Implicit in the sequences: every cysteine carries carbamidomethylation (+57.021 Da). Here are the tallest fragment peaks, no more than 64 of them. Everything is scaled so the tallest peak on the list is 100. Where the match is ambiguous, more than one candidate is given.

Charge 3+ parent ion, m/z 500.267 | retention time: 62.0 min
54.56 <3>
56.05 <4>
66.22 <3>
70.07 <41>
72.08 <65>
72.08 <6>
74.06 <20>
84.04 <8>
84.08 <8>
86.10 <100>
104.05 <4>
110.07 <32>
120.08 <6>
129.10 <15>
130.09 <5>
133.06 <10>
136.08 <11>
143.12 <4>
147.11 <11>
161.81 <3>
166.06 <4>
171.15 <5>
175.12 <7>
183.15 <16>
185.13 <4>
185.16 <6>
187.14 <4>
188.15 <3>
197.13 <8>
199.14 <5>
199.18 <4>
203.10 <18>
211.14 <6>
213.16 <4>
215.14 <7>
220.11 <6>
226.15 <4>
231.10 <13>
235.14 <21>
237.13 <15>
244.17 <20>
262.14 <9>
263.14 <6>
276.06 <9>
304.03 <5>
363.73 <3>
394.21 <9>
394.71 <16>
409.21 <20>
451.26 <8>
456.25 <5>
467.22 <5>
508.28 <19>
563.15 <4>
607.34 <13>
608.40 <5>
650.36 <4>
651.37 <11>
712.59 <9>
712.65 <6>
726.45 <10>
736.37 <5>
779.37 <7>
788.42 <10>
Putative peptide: TEVHPSGAIVVFDK
Confidence: near certain, 99%
Calculated mass: 1497.7827 Da | Intensity explained: 61% | Bond coverage: 8 of 13 | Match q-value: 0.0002 | Source protein: GAMM1 protein (CNAG_06946, J9VKZ1) | Neutral mass: 1497.779 Da | Order taken from the database: T1-E2, V3-H4, P5-A8
Marked peaks:
P immonium: 70.07
V immonium: 72.08
y1 2+: 74.06
E-H2O immonium: 84.04
K-NH3 immonium: 84.08
L/I immonium: 86.10
H immonium: 110.07
F immonium: 120.08
y1-H2O: 129.10
y1-NH3: 130.09
y1: 147.11
internal VV-CO: 171.15
internal AI: 185.13
internal IV-CO: 185.16
internal VV: 199.14
a2: 203.10
internal IV: 213.16
b2: 231.10
internal VH: 237.13
y2: 262.14
y3: 409.21
b4: 467.22
y4: 508.28
y5: 607.34
b8: 779.37

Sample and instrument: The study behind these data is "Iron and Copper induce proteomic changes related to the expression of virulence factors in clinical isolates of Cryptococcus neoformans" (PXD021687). Species: Cryptococcus neoformans VNI. Sample conditions: strain: clinical isolate 2807 (VNI); material: cytoplasmic protein extract of yeast cells; medium: minimal medium. Digestion was done with trypsin. Acquired on Q Exactive HF.